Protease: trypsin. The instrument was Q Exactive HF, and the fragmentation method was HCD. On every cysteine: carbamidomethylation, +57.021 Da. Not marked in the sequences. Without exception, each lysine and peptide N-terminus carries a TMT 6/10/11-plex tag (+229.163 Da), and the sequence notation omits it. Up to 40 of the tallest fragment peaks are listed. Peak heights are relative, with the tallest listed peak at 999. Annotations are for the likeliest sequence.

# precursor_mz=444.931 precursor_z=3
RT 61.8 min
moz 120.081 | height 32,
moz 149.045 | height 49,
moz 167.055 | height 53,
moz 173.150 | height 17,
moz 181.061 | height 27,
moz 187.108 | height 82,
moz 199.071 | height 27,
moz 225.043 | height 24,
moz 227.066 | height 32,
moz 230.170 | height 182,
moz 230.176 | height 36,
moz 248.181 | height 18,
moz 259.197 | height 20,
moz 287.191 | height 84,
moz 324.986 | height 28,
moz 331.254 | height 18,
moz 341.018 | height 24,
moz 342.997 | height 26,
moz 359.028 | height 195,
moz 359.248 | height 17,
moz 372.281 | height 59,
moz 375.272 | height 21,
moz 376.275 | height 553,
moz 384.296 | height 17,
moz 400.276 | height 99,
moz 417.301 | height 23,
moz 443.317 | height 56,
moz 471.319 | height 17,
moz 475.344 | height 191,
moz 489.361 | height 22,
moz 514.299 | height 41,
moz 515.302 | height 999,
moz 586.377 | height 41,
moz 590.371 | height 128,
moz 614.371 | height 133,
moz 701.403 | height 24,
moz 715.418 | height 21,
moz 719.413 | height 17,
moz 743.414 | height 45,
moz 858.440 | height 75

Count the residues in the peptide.
The peptide has 8 residues.

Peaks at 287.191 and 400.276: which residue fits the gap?
A gap of 113.085 fits leucine or isoleucine (L/I), residue mass 113.084.

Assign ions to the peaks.
376.28 y1; 475.34 y2; 590.37 y3; 719.41 y4; 287.19 b1; 400.28 b2; 515.30 b3; 614.37 b4; 743.41 b5; 858.44 b6; 359.25 y1-NH3; 701.40 y4-H2O; 259.20 a1; 372.28 a2; 586.38 a4; 715.42 a5; 230.17 tag ion

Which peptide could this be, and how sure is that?
* GLDVEDVK 99%